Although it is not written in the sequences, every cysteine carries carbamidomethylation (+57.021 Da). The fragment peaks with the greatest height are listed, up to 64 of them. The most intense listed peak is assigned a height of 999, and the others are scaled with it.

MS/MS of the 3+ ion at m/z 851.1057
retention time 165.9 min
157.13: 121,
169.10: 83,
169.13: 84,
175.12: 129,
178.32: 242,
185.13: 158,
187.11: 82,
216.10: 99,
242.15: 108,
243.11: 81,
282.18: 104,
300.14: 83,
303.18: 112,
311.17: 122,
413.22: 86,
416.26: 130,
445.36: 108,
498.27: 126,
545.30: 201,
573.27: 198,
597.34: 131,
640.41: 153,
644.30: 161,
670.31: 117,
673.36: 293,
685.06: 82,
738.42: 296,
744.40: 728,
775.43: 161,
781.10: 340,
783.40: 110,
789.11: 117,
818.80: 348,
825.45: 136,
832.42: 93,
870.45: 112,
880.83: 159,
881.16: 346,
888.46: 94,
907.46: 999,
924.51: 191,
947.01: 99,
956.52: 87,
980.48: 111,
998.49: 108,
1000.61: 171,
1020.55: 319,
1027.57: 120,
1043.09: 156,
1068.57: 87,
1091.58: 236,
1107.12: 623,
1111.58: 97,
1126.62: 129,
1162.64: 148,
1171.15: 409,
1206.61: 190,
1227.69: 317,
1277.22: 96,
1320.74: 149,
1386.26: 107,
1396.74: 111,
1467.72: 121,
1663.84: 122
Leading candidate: GSFPALMLAPVNFDALYAQELQR [0.99]
PTMs: none | Mass error: +0.5 ppm | Cleavages seen: 12 of 22 | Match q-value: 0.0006 | Precursor neutral mass: 2550.295 Da | Stretches of unproven order: G1-A9, P10-V11, N12-F13
Marked peaks:
ion	m/z
y1	175.12
internal-PAL	282.18
y2	303.18
internal-PVN	311.17
internal-PALM	413.22
y3	416.26
y4	545.30
internal-PVNFD	573.27
internal-PALMLA	597.34
internal-PVNFDA	644.30
y5	673.36
y6	744.40
y14++	832.42
b9-H2O	870.45
b9	888.46
y7	907.46
y8	1020.55
y9	1091.58
y10	1206.61
y12	1467.72
y14	1663.84

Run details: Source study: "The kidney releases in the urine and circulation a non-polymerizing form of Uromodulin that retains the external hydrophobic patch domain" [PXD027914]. Recorded for this sample: organism: Homo sapiens; method: Orbitrap Fusion Lumos, trypsin digest, EThcD. Protein digestion was performed with trypsin. Fragmentation used: HCD.